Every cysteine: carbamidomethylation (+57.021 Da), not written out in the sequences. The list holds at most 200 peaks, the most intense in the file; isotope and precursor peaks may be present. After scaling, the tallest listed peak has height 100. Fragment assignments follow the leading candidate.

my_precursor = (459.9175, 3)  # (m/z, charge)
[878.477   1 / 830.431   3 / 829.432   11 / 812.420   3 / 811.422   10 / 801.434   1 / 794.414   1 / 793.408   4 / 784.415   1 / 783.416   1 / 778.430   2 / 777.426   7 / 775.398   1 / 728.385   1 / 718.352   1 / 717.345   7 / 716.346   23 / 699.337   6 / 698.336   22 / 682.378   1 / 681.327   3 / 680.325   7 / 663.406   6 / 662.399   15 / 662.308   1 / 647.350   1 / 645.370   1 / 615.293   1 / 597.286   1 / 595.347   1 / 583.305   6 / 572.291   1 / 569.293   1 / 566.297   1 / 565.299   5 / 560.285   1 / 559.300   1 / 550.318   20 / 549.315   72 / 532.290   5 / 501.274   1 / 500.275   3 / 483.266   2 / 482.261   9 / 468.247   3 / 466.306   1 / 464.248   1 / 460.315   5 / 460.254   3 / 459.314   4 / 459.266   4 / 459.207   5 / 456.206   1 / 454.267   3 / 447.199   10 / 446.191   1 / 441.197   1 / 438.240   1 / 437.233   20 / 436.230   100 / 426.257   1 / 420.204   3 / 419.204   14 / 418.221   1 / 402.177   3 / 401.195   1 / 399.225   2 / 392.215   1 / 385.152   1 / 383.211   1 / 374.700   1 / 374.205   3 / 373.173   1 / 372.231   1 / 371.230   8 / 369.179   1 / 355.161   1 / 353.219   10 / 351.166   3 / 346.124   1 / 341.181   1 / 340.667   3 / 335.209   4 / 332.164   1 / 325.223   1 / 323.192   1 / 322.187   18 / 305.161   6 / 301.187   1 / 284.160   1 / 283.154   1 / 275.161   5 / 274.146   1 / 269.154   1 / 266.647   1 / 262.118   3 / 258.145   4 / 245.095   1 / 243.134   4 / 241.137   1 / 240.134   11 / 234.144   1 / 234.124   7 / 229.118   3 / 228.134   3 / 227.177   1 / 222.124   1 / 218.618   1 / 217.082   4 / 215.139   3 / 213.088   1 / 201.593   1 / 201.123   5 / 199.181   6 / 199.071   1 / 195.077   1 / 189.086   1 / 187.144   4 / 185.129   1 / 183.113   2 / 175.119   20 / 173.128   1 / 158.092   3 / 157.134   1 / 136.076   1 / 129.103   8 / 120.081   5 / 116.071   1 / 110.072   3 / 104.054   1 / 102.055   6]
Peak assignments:
m/z 175.119: y1 +R
m/z 322.187: y2 +F
m/z 436.230: y3 +N
m/z 218.618: y3²⁺
m/z 549.315: y4 +L
m/z 275.161: y4²⁺
m/z 662.399: y5 +L
m/z 777.426: y6 +D
m/z 878.477: y7 +T
m/z 374.205: y9³⁺ +LE
m/z 258.145: b2 +EK
m/z 371.230: b3 +L
m/z 500.275: b4 +E
m/z 716.346: b6 +TD
m/z 829.432: b7 +L
m/z 158.092: y1-NH3
m/z 305.161: y2-NH3
m/z 418.221: y3-H2O
m/z 419.204: y3-NH3
m/z 532.290: y4-NH3
m/z 266.647: y4-NH3²⁺
m/z 645.370: y5-NH3
m/z 240.134: b2-H2O
m/z 353.219: b3-H2O
m/z 482.261: b4-H2O
m/z 583.305: b5-H2O
m/z 698.336: b6-H2O
m/z 811.422: b7-H2O
m/z 102.055: a1
m/z 801.434: a7
m/z 189.086: int(TD-CO)
m/z 199.071: int(TD-H2O)
m/z 199.181: int(LL-CO)
m/z 201.123: int(DL-CO)
m/z 215.139: int(LE-CO)
m/z 217.082: int(TD)
m/z 227.177: int(LL)
m/z 228.134: int(LN)
m/z 229.118: int(DL)
m/z 234.124: int(NF-CO)
m/z 243.134: int(LE)
m/z 262.118: int(NF)
m/z 346.124: int(ETD)
m/z 459.207: int(LETD)
m/z 120.081: imm(F)
m/z 241.137: b2-H2O+i
m/z 323.192: y2+i
m/z 372.231: b3+i
m/z 420.204: y3-NH3+i
m/z 437.233: y3+i
m/z 438.240: y3+2i
m/z 483.266: b4-H2O+i
m/z 501.274: b4+i
m/z 550.318: y4+i
m/z 663.406: y5+i
m/z 699.337: b6-H2O+i
m/z 717.345: b6+i
m/z 718.352: b6+2i
m/z 778.430: y6+i
m/z 812.420: b7-H2O+i
m/z 830.431: b7+i
Sequence: EKLETDLLNFR
Estimated probability: 99%
Molecular formula: C61H100N16O20
Monoisotopic mass: 1376.7300 Da
Precursor mass error: +0.5 ppm
From protein: Phenylalanine--tRNA ligase alpha subunit (pheS, Q7N3Q0)
Neutral mass: 1376.731 Da

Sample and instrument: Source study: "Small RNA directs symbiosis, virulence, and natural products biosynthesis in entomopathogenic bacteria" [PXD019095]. Organism of origin: Photorhabdus laumondii. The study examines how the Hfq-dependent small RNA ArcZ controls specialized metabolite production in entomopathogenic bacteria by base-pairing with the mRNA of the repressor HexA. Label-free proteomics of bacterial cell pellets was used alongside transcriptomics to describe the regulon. Proteolysis was carried out with trypsin. Measured on Q Exactive.